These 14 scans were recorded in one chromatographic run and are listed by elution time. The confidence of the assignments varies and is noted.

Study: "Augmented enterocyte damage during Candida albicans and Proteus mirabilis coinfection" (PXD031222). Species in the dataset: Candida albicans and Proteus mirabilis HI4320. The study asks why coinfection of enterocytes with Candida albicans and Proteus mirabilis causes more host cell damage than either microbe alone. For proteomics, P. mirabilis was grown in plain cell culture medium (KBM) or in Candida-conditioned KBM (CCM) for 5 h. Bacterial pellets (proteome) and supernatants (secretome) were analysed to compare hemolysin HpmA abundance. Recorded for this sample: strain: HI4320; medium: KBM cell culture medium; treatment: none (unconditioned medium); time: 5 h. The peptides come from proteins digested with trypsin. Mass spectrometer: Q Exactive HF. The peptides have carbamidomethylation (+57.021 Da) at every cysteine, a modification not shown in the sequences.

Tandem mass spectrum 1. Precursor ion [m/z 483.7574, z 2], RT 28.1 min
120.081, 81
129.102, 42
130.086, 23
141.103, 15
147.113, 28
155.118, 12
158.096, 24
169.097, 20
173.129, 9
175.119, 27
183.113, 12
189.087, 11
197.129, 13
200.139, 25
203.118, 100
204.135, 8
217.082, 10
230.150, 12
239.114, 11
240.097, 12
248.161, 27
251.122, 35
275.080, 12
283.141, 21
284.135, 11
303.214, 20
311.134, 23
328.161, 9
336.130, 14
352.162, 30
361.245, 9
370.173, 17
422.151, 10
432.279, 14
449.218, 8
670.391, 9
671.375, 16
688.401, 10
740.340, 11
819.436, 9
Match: FMQQALTK, probability 0.99
Precursor neutral mass: 965.500 Da
Fragment annotation:
120.081  Imm-F
129.102  y1-H2O
251.122  a2
147.113  y1
248.161  y2
130.086  y1-NH3
671.375  y6-NH3
432.279  y4
230.150  y2-H2O
688.401  y6
361.245  y3
328.161  internal QQA
670.391  y6-H2O
819.436  y7

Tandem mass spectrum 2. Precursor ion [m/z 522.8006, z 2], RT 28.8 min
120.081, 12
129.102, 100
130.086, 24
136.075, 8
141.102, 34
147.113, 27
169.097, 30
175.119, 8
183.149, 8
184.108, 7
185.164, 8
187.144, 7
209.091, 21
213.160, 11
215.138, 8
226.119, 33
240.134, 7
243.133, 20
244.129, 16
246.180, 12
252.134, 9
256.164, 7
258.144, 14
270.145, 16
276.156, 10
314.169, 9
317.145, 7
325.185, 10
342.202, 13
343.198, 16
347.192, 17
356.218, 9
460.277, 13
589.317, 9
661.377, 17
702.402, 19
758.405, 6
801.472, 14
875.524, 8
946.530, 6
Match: DKVLELAEK, probability 0.99
Precursor neutral mass: 1043.587 Da
Fragment annotation:
129.102  y1-H2O
226.119  b2-H2O
147.113  y1
130.086  y1-NH3
702.402  y6
347.192  y3
244.129  b2
343.198  b3
258.144  y2-H2O
801.472  y7
460.277  y4
342.202  internal VLE
276.156  y2
325.185  b3-H2O
356.218  internal LEL
589.317  y5
314.169  internal ELA

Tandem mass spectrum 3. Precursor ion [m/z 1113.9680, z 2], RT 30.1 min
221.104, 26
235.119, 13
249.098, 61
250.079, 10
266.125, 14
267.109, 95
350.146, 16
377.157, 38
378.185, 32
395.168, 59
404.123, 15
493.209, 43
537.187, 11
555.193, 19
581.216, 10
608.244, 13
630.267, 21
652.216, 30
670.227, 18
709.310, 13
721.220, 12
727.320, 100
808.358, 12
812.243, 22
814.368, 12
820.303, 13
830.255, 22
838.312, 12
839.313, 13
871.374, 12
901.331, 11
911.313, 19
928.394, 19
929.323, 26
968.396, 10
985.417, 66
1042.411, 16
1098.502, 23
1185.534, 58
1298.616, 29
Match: EHQCDCVISLGGGSPHDCAK, probability 0.99
Precursor neutral mass: 2225.921 Da
Fragment annotation:
727.320  y6
267.109  b2
985.417  y10
249.098  b2-H2O
395.168  b3
1185.534  y12
493.209  y4
377.157  b3-H2O
378.185  y3
652.216  b5-H2O
1298.616  y13
929.323  b7
1098.502  y11
830.255  b6
812.243  b6-H2O
630.267  y5
555.193  b4
928.394  y9
911.313  b7-H2O
670.227  b5
350.146  internal PHD
1042.411  b8
404.123  internal QCD
266.125  internal HQ
235.119  internal PH
709.310  y6-H2O
871.374  y8
901.331  a7
537.187  b4-H2O
581.216  internal PHDCA
968.396  y10-NH3

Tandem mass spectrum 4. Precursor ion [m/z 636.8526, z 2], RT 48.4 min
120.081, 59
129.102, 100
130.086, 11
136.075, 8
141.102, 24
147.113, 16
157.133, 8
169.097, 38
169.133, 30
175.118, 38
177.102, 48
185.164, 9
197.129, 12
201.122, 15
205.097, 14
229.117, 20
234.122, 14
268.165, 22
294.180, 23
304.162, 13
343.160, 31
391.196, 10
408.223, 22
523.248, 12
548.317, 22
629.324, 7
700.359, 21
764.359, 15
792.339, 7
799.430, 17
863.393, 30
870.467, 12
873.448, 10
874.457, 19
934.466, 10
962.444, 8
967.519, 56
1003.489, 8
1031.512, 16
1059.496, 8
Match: KLPAVAM[Oxidation]LEER, probability 0.90
Precursor neutral mass: 1271.691 Da
Fragment annotation:
967.519  y9-CH4SO
175.118  y1
700.359  y6-CH4SO
799.430  y7-CH4SO
1031.512  y9
764.359  y6
304.162  y2
870.467  y8-CH4SO
934.466  y8
629.324  y5-CH4SO

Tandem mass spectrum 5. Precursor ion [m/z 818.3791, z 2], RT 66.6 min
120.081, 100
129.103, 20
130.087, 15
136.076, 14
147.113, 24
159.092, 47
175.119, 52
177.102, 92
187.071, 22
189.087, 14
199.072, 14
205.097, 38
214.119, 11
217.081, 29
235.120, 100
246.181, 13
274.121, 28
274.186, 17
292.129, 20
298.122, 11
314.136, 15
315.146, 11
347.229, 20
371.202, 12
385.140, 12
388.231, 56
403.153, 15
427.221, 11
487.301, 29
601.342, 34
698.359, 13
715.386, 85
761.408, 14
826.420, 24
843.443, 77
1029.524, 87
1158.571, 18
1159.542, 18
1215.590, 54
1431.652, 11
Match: GFSEGEWQNNVNVR, probability 0.99
Precursor neutral mass: 1634.744 Da
Fragment annotation:
120.081  Imm-F
177.102  a2
1029.524  y8
715.386  y6
843.443  y7
388.231  y3
1215.590  y10
175.119  y1
159.092  Imm-W
205.097  b2
601.342  y5
217.081  internal SE
487.301  y4
274.121  b3-H2O
826.420  y7-NH3
187.071  internal EG
292.129  b3
1158.571  y9
274.186  y2
199.072  internal SE-H2O
189.087  internal SE-CO
698.359  y6-NH3
371.202  y3-NH3
315.146  internal WQ
1431.652  y12
214.119  internal NV

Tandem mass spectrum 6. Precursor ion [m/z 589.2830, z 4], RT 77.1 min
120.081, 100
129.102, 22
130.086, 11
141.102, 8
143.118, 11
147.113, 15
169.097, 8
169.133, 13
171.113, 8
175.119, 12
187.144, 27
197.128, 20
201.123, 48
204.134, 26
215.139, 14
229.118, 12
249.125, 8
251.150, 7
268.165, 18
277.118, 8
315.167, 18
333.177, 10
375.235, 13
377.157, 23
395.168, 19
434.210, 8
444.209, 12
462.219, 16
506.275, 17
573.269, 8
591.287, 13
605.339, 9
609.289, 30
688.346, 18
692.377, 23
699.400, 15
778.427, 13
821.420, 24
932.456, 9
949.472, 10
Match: EQHITIPAHQVNDDFFEEGK, probability 0.90
Precursor neutral mass: 2353.103 Da
Fragment annotation:
120.081  Imm-F
187.144  internal IT-CO
204.134  y2
377.157  b3-H2O
129.102  y1-H2O
197.128  internal IT-H2O
395.168  b3
315.167  y3-H2O
462.219  y4
147.113  y1
215.139  internal IT
591.287  b5-H2O
444.209  y4-H2O
130.086  y1-NH3
333.177  y3
277.118  internal FE
249.125  internal FE-CO
169.097  internal PA
141.102  internal PA-CO
251.150  internal HI

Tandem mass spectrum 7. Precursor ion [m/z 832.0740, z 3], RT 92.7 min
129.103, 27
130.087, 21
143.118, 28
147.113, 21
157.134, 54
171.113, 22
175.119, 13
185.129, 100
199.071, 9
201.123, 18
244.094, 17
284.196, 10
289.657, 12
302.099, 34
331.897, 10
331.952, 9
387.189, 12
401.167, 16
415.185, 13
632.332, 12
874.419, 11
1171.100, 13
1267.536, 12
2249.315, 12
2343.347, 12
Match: LAVADDIIENHDNSLNQDEQIK, probability 0.60; or something else, probability 0.40
Precursor neutral mass: 2493.200 Da
Fragment annotation:
185.129  b2
157.134  a2
302.099  internal ADD
143.118  internal AV-CO
129.103  y1-H2O
171.113  internal AV
130.087  y1-NH3
147.113  y1
201.123  internal SL
244.094  internal EN
401.167  internal VADD
415.185  internal ADDI
632.332  y5
874.419  y7
284.196  b3

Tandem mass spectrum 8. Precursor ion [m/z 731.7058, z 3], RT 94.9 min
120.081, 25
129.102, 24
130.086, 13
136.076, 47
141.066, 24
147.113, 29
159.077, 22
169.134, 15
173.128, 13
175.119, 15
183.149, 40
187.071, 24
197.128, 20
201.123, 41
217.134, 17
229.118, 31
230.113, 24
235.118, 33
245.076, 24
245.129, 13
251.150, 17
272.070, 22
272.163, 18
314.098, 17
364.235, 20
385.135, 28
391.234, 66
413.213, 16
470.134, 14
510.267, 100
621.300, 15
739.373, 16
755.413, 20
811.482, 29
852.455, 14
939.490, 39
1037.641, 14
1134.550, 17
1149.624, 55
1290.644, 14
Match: ADIDESALTQPISLTQPHEK, probability 0.90
Precursor neutral mass: 2192.096 Da
Fragment annotation:
510.267  y4
1149.624  y10
939.490  y8
147.113  y1
187.071  b2
129.102  y1-H2O
159.077  a2
272.163  a3
739.373  y6
413.213  y3
621.300  y5-NH3
852.455  y7
130.086  y1-NH3

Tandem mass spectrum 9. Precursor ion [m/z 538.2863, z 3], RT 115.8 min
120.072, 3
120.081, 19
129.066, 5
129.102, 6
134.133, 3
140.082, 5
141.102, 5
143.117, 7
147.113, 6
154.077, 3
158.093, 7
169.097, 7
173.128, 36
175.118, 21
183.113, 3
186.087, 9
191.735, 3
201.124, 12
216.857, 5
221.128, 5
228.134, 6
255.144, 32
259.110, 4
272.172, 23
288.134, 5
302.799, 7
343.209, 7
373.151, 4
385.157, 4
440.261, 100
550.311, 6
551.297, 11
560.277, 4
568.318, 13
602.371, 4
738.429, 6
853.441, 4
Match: SLGQFNLDGIQPAPR, probability 0.99
Precursor neutral mass: 1611.837 Da
Fragment annotation:
440.261  y4
173.128  a2
255.144  y2-NH3
272.172  y2
175.118  y1
120.081  Imm-F
568.318  y5
201.124  b2
551.297  y5-NH3
186.087  internal GQ
158.093  y1-NH3
343.209  y3
169.097  internal PA
738.429  y7
228.134  internal NL
141.102  internal PA-CO
853.441  y8
183.113  b2-H2O

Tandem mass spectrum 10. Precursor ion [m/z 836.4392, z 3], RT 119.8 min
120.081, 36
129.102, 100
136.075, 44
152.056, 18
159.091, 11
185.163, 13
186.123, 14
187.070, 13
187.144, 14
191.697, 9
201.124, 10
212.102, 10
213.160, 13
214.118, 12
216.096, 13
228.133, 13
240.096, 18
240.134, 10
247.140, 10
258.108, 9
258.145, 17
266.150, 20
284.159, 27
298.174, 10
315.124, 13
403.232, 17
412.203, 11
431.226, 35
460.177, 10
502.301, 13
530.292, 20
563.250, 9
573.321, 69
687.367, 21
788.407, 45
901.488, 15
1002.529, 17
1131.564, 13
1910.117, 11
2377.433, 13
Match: KIPSVFVQYGEQETITNPTVEK, probability 0.60; or something else, probability 0.40
Precursor neutral mass: 2506.296 Da
Fragment annotation:
129.102  y1-H2O
573.321  y5
788.407  y7
136.075  Imm-Y
120.081  Imm-F
431.226  internal PSVF
284.159  internal PSV
687.367  y6
530.292  internal PSVFV
266.150  internal PSV-H2O
258.145  y2-H2O
1002.529  y9
901.488  y8
1131.564  y10
315.124  internal GEQ
298.174  internal IPS

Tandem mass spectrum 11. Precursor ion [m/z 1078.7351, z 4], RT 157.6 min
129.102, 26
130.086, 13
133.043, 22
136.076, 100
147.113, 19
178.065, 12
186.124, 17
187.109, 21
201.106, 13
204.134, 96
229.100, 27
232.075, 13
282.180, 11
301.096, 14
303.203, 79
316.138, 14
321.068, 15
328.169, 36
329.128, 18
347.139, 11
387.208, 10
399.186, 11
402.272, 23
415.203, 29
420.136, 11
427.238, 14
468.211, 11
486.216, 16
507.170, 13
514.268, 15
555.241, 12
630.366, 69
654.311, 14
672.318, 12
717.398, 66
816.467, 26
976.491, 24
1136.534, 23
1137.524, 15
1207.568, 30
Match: VSIDTSSIQYENDDLMRPDFNSDDYAIACCVSPMVVGK, probability 0.90
Precursor neutral mass: 4310.911 Da
Fragment annotation:
136.076  Imm-Y
204.134  y2
303.203  y3
630.366  y6
717.398  y7
328.169  internal PMV
1207.568  y11
415.203  internal VSPM
229.100  internal PM
816.467  y8
129.102  y1-H2O
976.491  y9
402.272  y4
1136.534  y10
133.043  Imm-C(cam)
187.109  b2
147.113  y1
329.128  internal CVS-H2O
186.124  y2-H2O
321.068  internal CC
427.238  internal PMVV
232.075  internal AC
201.106  internal PM-CO
130.086  y1-NH3
507.170  internal CCVS
672.318  b7-H2O
347.139  internal CVS
282.180  b3-H2O
420.136  internal CCV
387.208  internal MVVG

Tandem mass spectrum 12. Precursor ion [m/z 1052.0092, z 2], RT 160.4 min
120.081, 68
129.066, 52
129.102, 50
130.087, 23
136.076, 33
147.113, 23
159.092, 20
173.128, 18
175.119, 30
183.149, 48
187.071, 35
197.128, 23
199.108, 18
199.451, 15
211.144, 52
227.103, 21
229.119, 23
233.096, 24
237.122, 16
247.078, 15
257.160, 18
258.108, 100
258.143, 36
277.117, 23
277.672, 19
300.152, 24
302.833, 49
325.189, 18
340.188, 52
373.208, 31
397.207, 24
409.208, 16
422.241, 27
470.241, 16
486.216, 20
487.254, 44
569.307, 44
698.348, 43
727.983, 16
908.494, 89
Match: AGEIDMTYSNLPIEFFQK, probability 0.90
Precursor neutral mass: 2102.004 Da
Fragment annotation:
258.108  b3
908.494  y7
120.081  Imm-F
340.188  internal PIE
211.144  internal LP
129.066  b2
129.102  y1-H2O
183.149  internal LP-CO
569.307  y4
487.254  internal PIEF
698.348  y5
258.143  y2-NH3
187.071  internal GE
136.076  Imm-Y
422.241  y3
233.096  internal MT
300.152  internal GEI
130.087  y1-NH3
229.119  internal ID
147.113  y1
277.117  internal EF
486.216  b5
257.160  y2-H2O
325.189  internal NLP

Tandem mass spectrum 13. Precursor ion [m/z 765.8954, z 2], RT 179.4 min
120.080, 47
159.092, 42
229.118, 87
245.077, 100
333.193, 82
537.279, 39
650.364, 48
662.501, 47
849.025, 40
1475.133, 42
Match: [Gln->pyro-Glu]-QILDEIGEIGFWK, probability 0.90
Precursor neutral mass: 1529.776 Da
Fragment annotation:
245.077  internal DE
229.118  internal LD
333.193  y2
650.364  y5
120.080  Imm-F
159.092  Imm-W
537.279  y4

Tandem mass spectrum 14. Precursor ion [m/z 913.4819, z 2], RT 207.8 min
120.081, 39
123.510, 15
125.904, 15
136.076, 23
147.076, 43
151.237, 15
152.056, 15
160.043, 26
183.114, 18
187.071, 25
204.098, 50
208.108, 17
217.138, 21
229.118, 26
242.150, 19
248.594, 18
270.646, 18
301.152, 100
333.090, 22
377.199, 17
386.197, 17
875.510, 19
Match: VEIEIQGTTEVVVQPGQ, probability 0.90
Precursor neutral mass: 1824.949 Da
Fragment annotation:
301.152  y3
204.098  y2
147.076  y1
229.118  b2
187.071  y2-NH3
242.150  internal IQ